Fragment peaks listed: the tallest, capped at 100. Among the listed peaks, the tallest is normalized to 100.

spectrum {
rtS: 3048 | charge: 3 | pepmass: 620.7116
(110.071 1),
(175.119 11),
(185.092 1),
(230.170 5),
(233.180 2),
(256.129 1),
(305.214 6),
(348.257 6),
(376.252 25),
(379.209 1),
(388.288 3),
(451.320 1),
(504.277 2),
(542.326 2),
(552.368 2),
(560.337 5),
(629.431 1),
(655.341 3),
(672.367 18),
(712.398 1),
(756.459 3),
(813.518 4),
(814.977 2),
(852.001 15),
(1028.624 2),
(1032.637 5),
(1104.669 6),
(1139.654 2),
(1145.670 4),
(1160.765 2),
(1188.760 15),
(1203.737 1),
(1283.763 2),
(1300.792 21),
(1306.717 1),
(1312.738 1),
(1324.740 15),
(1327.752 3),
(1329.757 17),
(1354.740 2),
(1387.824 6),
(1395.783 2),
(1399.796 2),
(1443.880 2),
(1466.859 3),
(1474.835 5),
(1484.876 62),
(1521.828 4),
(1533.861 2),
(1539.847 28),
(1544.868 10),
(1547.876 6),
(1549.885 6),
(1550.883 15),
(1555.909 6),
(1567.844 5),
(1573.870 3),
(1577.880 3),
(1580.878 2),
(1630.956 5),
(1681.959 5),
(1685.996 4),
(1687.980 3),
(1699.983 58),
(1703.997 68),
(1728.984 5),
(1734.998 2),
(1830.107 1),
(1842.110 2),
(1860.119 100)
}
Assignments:
| m/z | ion |
|---|---|
| 175.119 | y1+ |
| 256.129 | internal-PAS |
| 305.214 | whole tag |
| 348.257 | a1+ |
| 376.252 | b1+ |
| 504.277 | y4+ |
| 542.326 | b3-H2O+ |
| 560.337 | b3+ |
| 629.431 | internal-PVK[TMTpro] |
| 655.341 | y6-NH3+ |
| 672.367 | y6+ |
| 756.459 | b5+ |
| 813.518 | internal-PSPVK[TMTpro] |
| 1104.669 | y7+ |
| 1160.765 | a6+ |
| 1188.760 | b6+ |
| 1203.737 | y8+ |
| 1283.763 | y9-NH3+ |
| 1300.792 | y9+ |
| 1387.824 | y10+ |
| 1443.880 | b9+ |
| 1466.859 | y11-H2O+ |
| 1484.876 | y11+ |
| 1685.996 | b11+ |
| 1860.119 | precursor+ |
Possible sequences:
- [TMTpro]-APSPVK[TMTpro]PASLER (99%)
Modifications: a TMTpro tag on the N-terminus and a TMTpro tag on K6; Molecular formula: C71[13C]14H144N18[15N]4O23; Calculated mass: 1859.1126 Da; Precursor mass error: +0.2 ppm; Explained intensity: 48%; Bonds covered: 9 of 11; Residues the ladder does not order: P7-A8, L10-E11

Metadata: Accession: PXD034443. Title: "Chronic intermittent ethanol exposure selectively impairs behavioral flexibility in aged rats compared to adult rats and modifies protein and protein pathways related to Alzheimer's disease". In terms of species, the sample is from Rattus norvegicus. The sample: material: hippocampus; time: young adult (8 weeks old at start); tmt mix: ethanol gavage and water gavage rats; fraction: 9. The sample was digested using trypsin. For these measurements the instrument was Q Exactive HF.